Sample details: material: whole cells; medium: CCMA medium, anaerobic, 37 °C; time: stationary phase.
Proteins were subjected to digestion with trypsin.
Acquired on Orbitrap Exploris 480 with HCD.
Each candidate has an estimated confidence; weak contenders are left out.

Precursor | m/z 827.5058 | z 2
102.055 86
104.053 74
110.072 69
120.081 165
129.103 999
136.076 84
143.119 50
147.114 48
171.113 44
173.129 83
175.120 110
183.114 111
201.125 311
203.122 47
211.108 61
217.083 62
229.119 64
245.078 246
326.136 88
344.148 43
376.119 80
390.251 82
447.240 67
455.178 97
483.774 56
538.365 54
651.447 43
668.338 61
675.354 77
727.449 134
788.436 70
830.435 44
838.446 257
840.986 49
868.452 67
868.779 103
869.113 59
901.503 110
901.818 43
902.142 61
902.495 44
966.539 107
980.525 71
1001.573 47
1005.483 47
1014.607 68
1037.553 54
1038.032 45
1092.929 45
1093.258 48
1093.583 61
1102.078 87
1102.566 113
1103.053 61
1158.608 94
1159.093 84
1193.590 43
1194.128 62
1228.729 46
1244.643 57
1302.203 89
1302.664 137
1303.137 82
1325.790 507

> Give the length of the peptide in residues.
Length: 15 residues.

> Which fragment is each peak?
147.114,y1 +K
447.240,y4 +GWG
675.354,y6 +LD
788.436,y7 +I
1014.607,y9 +LL
1228.729,y11 +TL
1325.790,y12 +P
727.449,y13(2+) +K
201.125,b2 +SL
129.103,y1-18
183.114,b2-18
538.365,b10-17(2+)
173.129,a2
651.447,internal PTLLLI

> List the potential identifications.
SLKPTLLLILDGWGK 0.99
Further peaks fit a co-eluting peptide: EVDEMVDTALEDYDRQVAFLKGIYDSKR (4+, m/z 827.16): y1 175.120, b2 229.119, b3 344.148, y3 390.251, y5 668.338, y7 838.446, y8 966.539